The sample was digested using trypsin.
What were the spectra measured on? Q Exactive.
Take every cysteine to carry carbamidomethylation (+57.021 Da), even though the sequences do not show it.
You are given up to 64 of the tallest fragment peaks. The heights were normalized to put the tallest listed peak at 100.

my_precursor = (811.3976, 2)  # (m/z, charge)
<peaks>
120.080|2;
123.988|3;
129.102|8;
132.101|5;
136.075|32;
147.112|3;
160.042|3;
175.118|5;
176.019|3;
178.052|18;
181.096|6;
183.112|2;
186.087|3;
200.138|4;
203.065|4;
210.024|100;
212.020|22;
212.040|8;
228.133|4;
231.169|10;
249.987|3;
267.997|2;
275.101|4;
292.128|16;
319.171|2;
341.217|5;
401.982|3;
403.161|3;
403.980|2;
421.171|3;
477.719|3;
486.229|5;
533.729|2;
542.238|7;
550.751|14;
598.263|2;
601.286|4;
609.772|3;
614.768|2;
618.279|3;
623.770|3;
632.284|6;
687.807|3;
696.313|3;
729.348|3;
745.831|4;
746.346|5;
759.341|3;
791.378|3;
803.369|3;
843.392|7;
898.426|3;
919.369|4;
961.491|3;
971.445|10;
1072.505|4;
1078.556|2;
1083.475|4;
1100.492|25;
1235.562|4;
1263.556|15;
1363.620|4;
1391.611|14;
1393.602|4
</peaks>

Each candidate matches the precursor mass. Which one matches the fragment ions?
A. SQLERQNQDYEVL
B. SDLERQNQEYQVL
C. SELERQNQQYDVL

SDLERQNQEYQVL, listed as B.

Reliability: almost certain
Identified fragments:
132.101: y1
231.169: y2
203.065: b2
601.286: b5
729.348: b6
843.392: b7
971.445: b8
486.229: b8^2+
1100.492: b9
550.751: b9^2+
1263.556: b10
632.284: b10^2+
1391.611: b11
696.313: b11^2+
341.217: y3-18
477.719: b8-17^2+
1083.475: b9-17
542.238: b9-17^2+
623.770: b10-17^2+
1235.562: a10
1363.620: a11
403.161: internal QEY-18
421.171: internal QEY
136.075: immonium Y